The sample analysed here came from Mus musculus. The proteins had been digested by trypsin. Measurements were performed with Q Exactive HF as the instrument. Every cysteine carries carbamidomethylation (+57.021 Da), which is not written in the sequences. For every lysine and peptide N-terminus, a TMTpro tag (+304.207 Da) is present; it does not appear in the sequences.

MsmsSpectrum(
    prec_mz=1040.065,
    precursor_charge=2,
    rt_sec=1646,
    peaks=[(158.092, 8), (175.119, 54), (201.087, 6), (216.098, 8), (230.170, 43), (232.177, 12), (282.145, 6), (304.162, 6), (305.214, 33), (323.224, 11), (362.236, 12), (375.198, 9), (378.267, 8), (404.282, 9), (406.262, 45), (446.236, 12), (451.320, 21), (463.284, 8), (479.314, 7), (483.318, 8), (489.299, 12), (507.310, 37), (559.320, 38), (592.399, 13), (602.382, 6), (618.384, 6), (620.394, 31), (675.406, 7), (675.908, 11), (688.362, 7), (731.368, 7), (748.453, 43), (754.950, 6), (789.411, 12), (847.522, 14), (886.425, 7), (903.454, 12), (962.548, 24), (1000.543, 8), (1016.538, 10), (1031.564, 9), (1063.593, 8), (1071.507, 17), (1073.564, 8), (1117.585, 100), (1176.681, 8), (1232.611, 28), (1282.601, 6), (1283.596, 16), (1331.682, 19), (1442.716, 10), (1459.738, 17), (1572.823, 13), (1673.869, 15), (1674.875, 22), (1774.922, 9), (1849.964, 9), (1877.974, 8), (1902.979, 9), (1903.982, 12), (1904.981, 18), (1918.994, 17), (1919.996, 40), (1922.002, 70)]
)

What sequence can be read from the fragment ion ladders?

Precursor neutral mass is 2078.115 Da (m/z 1040.065, charge state 2+).

With water plus a proton (19.018) as the starting point, the y ladder from the C-terminus reads:
y1 175.119: +156.101 = R
y2 304.162: +129.043 = E
y3 375.198: +71.036 = A
y4 446.236: +71.038 = A
y5 559.320: +113.084 = L/I
y6 688.362: +129.042 = E
y7 789.411: +101.049 = T
y8 903.454: +114.043 = N
y9 1016.538: +113.084 = L/I
y10 1117.585: +101.047 = T
y11 1232.611: +115.026 = D
y12 1331.682: +99.071 = V
y13 1459.738: +128.056 = Q
y14 1572.823: +113.085 = L/I
y15 1673.869: +101.046 = T
Step from the final y ion to the whole peptide (MH+): 405.25 = T with the terminal +304.21

b series, reading in from the N-terminus, initial value a proton (1.007):
b1 406.262: +405.255 = T with the terminal +304.21
b2 507.310: +101.048 = T
b3 620.394: +113.084 = L/I
b4 748.453: +128.059 = Q
b5 847.522: +99.069 = V
b6 962.548: +115.026 = D
b7 1063.593: +101.045 = T
b8 1176.681: +113.088 = L/I

Matched peptide: TTLQVDTLNTELAAER. Calculated mass: 2078.118 Da. These steps cannot tell L from I.

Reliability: confident
Assignments: 1117.59 is y10 | 175.12 is y1 | 406.26 is b1 | 748.45 is b4 | 559.32 is y5 | 507.31 is b2 | 305.21 is whole tag | 620.39 is b3 | 1232.61 is y11 | 962.55 is b6 | 1674.88 is y15 M+1 | 1331.68 is y12 | 1459.74 is y13 | 1673.87 is y15 | 847.52 is b5 | 1572.82 is y14 | 592.40 is a3 | 789.41 is y7 | 446.24 is y4 | 903.45 is y8 | 489.30 is b2-H2O | 1016.54 is y9 | 1442.72 is y13-NH3 | 375.20 is y3 | 1176.68 is b8 | 158.09 is y1-NH3 | 216.10 is int(NT) | 378.27 is a1 | 1063.59 is b7 | 688.36 is y6 | 886.43 is y8-NH3 | 479.31 is a2 | 602.38 is b3-H2O | 304.16 is y2 | 201.09 is int(AE)